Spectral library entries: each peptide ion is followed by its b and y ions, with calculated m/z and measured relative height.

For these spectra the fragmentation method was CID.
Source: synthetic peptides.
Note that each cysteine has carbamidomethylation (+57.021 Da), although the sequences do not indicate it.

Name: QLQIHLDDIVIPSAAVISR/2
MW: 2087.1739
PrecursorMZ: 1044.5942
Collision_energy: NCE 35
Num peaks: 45
370.208 1 b3
375.235 2 y3
457.277 1 y9^2+
474.303 2 y4
483.293 2 b4
538.790 1 b9^2+
545.341 3 y5
563.353 1 y11^2+
616.378 2 y6
620.352 2 b5
678.380 1 y13^2+
693.393 1 b12^2+
703.410 2 y7
733.436 4 b6
736.909 1 b13^2+
772.428 1 b14^2+
800.462 100 y8
803.452 14 y15^2+
848.462 3 b7
857.480 1 b16^2+
859.994 3 y16^2+
913.547 35 y9
924.023 5 y17^2+
957.538 1 b18^2+
963.489 4 b8
980.565 6 y18^2+
1012.615 34 y10
1076.573 7 b9
1125.699 22 y11
1175.642 10 b10
1240.726 14 y12
1288.726 25 b11
1355.753 24 y13
1385.779 1 b12
1468.837 17 y14
1472.811 1 b13
1543.848 1 b14
1605.896 12 y15
1614.885 1 b15
1713.953 1 b16
1718.980 2 y16
1827.037 1 b17
1847.039 1 y17
1914.069 1 b18
1960.123 1 y18

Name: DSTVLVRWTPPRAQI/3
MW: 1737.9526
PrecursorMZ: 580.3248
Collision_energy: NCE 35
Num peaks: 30
203.066 2 b2
244.153 1 y4^2+
260.160 1 y2
292.679 1 y5^2+
304.114 3 b3
331.198 1 y3
341.206 28 y6^2+
386.222 6 b7^2+
391.730 6 y7^2+
403.182 9 b4
479.261 7 b8^2+
487.299 3 y4
516.266 12 b5
529.785 74 b9^2+
562.820 30 y9^2+
584.352 2 y5
612.354 32 y10^2+
615.335 3 b6
668.896 81 y11^2+
681.404 100 y6
718.430 32 y12^2+
740.407 3 b13^2+
768.954 29 y13^2+
771.436 6 b7
782.452 5 y7
804.436 23 b14^2+
812.470 1 y14^2+
957.515 3 b8
968.531 3 y8
1058.563 7 b9

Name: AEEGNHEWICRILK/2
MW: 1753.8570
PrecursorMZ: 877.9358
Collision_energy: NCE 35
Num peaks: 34
260.197 1 y2
330.130 1 b3
373.281 2 y3
384.151 1 b7^2+
387.151 1 b4
501.194 1 b5
529.382 6 y4
533.733 1 b9^2+
559.313 1 y8^2+
613.748 1 b10^2+
627.842 5 y9^2+
638.253 12 b6
684.864 4 y10^2+
689.413 19 y5
691.799 28 b11^2+
713.375 37 y11^2+
748.341 72 b12^2+
767.295 26 b7
777.896 51 y12^2+
802.497 19 y6
804.883 100 b13^2+
842.417 7 y13^2+
953.375 14 b8
988.576 36 y7
1066.459 16 b9
1117.619 20 y8
1226.490 5 b10
1254.678 8 y9
1368.720 1 y10
1382.591 3 b11
1425.742 1 y11
1495.675 4 b12
1554.785 1 y12
1608.759 2 b13

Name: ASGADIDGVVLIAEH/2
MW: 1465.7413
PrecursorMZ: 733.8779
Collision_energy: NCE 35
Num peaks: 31
216.098 1 b3
285.119 4 y2
287.135 3 b4
356.156 36 y3
402.162 11 b5
419.245 1 y8^2+
469.241 30 y4
515.246 25 b6
533.301 1 y10^2+
582.325 42 y5
590.814 1 y11^2+
626.333 1 y12^2+
630.273 23 b7
654.843 8 y13^2+
681.393 59 y6
687.294 4 b8
698.359 5 y14^2+
780.461 9 y7
786.363 25 b9
837.483 43 y8
885.431 22 b10
952.510 100 y9
998.515 21 b11
1065.594 29 y10
1111.599 36 b12
1180.621 28 y11
1182.636 4 b13
1251.658 2 y12
1308.679 2 y13
1311.679 4 b14
1395.711 1 y14

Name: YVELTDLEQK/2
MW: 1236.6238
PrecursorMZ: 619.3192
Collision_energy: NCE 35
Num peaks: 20
263.139 29 b2
275.171 3 y2
367.190 1 y6^2+
392.182 20 b3
404.214 7 y3
423.732 1 y7^2+
488.253 6 y8^2+
505.266 16 b4
517.298 9 y4
537.787 2 y9^2+
606.313 7 b5
632.325 20 y5
721.340 5 b6
733.373 49 y6
834.424 6 b7
846.457 35 y7
963.467 4 b8
975.499 100 y8
1074.568 3 y9
1091.526 5 b9

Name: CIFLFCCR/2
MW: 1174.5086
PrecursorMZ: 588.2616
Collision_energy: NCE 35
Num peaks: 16
175.119 6 y1
274.122 35 b2
321.628 1 y4^2+
335.150 9 y2
378.170 4 y5^2+
421.190 34 b3
451.704 8 y6^2+
495.180 31 y3
508.246 4 y7^2+
534.274 25 b4
642.249 65 y4
681.343 15 b5
755.333 36 y5
841.374 5 b6
902.401 100 y6
1001.404 10 b7

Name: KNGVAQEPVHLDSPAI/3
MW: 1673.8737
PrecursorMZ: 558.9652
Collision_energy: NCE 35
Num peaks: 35
200.121 1 b4^2+
203.139 1 y2
243.145 1 b2
299.669 1 b6^2+
300.167 3 b3
300.192 3 y3
364.190 1 b7^2+
387.224 1 y4
399.235 1 b4
426.235 1 y8^2+
462.251 1 b9^2+
470.272 1 b5
474.761 1 y9^2+
502.251 1 y5
530.780 1 b10^2+
539.282 1 y10^2+
587.322 1 b11^2+
598.331 1 b6
603.312 1 y11^2+
615.335 1 y6
644.836 3 b12^2+
688.352 20 b13^2+
688.364 20 y13^2+
716.875 4 y14^2+
727.373 1 b7
736.878 1 b14^2+
752.394 1 y7
772.397 100 b15^2+
824.426 1 b8
851.462 1 y8
923.495 1 b9
948.515 1 y9
1060.553 1 b10
1173.637 1 b11
1288.664 1 b12

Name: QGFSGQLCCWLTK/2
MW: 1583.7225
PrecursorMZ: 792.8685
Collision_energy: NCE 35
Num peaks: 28
248.160 10 y2
333.156 9 b3
361.245 22 y3
420.188 7 b4
434.196 2 y6^2+
477.209 2 b5
490.738 1 y7^2+
547.324 23 y4
554.768 2 y8^2+
583.278 5 y9^2+
605.268 7 b6
626.794 26 y10^2+
700.328 16 y11^2+
707.354 45 y5
718.352 14 b7
728.839 13 y12^2+
867.385 100 y6
878.383 6 b8
980.469 82 y7
1038.413 5 b9
1108.528 14 y8
1165.549 31 y9
1224.492 9 b10
1252.581 37 y10
1337.577 11 b11
1399.650 3 y11
1438.624 9 b12
1456.671 3 y12

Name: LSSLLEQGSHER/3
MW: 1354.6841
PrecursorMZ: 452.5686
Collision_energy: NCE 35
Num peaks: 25
175.119 3 y1
201.123 28 b2
221.114 1 y3^2+
264.630 1 y4^2+
288.155 3 b3
293.141 2 y5^2+
304.162 2 y2
357.170 6 y6^2+
401.239 8 b4
421.691 20 y7^2+
478.233 94 y8^2+
514.324 6 b5
526.772 1 b10^2+
528.253 1 y4
534.775 18 y9^2+
585.274 4 y5
591.293 1 b11^2+
621.807 100 y11^2+
643.366 1 b6
713.333 2 y6
771.425 1 b7
828.446 1 b8
842.375 1 y7
955.459 1 y8
1068.543 1 y9